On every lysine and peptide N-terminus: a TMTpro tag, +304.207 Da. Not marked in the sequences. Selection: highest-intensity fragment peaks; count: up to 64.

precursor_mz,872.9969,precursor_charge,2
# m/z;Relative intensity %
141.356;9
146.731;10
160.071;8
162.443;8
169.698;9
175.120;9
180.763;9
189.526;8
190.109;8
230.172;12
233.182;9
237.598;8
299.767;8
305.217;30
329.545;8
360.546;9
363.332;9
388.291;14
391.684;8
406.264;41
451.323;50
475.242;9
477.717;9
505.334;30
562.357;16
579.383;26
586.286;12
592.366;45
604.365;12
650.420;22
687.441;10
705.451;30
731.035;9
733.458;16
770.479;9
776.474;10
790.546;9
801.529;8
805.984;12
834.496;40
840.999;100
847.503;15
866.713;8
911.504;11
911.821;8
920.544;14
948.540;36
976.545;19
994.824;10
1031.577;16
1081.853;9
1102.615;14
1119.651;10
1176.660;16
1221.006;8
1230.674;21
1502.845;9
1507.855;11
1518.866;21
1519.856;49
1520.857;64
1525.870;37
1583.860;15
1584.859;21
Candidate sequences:
- TVSLENM[+15.9949]AQK (near certain, 99%)
Molecular formula: C62[13C]14H131N15[15N]4O24S
Theoretical neutral mass: 1743.9686 Da
Error: +6.1 ppm
Matched intensity: 53%
Bonds covered: 9 of 9
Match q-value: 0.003
From protein: Dystonin (Dst, Q91ZU6)
Order not fixed by the main ion series: none
Peak identities:
305.217: cleaved tag
406.264: b1
451.323: y1
505.334: b2
562.357: y2-NH3
579.383: y2
592.366: b3
650.420: y3
687.441: b4-H2O
705.451: b4
733.458: y4-CH4SO
834.496: b5
840.999: parent-CH4SO^2+
847.503: y5-CH4SO
911.504: y5
920.544: a6
948.540: b6
976.545: y6-CH4SO
1031.577: b7-CH4SO
1102.615: b8-CH4SO
1176.660: y8-CH4SO
1230.674: b9-CH4SO

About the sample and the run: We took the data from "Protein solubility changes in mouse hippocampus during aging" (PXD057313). The analysed material came from Mus musculus. The enzyme used for digestion was trypsin. Note that the data were acquired on Orbitrap Exploris 480 with HCD fragmentation.